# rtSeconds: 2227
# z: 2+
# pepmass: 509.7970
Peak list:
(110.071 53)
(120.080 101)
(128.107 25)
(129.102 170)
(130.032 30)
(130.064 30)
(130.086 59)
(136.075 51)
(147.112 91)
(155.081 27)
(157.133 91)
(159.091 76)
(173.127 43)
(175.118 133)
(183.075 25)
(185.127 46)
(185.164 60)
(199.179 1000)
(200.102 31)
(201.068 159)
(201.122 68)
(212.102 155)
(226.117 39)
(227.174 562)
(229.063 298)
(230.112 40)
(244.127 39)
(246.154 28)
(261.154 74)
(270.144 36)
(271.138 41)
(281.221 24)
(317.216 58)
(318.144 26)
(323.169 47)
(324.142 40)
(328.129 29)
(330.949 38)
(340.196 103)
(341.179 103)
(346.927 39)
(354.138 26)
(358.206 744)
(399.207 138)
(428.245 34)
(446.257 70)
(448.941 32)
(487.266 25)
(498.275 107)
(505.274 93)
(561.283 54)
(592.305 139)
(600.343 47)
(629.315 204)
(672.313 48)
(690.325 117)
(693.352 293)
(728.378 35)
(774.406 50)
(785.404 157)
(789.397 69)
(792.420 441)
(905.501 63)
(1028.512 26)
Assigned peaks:
199.179  a2
358.206  y3
227.174  b2
792.420  y7
693.352  y6
129.102  y1-18
212.102  internal PN
592.305  y5
340.196  y3-18
341.179  y3-17
120.080  F immonium
505.274  y4
147.112  y1
261.154  y2
201.122  internal VT
905.501  y8
130.086  y1-17
774.406  y7-18
173.127  internal VT-28
244.127  y2-17
487.266  y4-18
Likeliest peptide: ILVTSFPNK
Reliability: very high, 99%
Chemical formula: C48H79N11O13
Calculated mass: 1017.5859 Da
Explained intensity: 61%
Bonds covered: 8 of 8
Stretches of unproven order: none

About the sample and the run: Source organism: Homo sapiens. Ion dissociation was performed by HCD.